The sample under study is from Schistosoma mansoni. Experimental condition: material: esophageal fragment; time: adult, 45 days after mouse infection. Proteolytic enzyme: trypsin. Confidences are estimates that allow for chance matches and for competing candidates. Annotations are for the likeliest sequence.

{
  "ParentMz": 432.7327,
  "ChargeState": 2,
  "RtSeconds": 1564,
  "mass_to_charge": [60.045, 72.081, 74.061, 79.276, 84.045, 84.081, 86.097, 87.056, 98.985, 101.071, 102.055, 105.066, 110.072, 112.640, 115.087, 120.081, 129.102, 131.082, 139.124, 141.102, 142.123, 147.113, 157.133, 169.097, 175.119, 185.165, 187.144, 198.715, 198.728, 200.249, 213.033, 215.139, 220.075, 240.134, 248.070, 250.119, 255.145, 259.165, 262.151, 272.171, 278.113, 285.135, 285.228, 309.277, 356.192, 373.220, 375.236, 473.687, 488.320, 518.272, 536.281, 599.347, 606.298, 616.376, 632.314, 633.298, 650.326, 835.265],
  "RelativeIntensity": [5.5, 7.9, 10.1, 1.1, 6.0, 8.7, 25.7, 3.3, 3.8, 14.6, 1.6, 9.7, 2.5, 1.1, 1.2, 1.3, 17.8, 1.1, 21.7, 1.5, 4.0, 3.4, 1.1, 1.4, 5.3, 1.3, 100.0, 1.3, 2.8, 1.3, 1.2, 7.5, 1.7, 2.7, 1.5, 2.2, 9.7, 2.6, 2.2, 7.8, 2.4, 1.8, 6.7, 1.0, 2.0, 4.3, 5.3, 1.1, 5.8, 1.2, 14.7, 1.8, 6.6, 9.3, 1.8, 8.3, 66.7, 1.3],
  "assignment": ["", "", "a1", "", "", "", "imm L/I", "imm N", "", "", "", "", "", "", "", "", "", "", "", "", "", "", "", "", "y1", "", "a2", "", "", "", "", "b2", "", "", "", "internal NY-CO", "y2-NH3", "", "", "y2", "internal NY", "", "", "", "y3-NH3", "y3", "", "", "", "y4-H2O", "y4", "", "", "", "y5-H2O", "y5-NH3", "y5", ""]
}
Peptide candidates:
- TINYTPR (prob. 0.99)
PTMs: none
Elemental formula: C38H61N11O12
Error: +0.8 ppm
Bond coverage: 5 of 6
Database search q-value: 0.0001
From protein: Cytochrome c oxidase subunit 6A1, mitochondrial (G4VFB1)
Neutral mass: 863.451 Da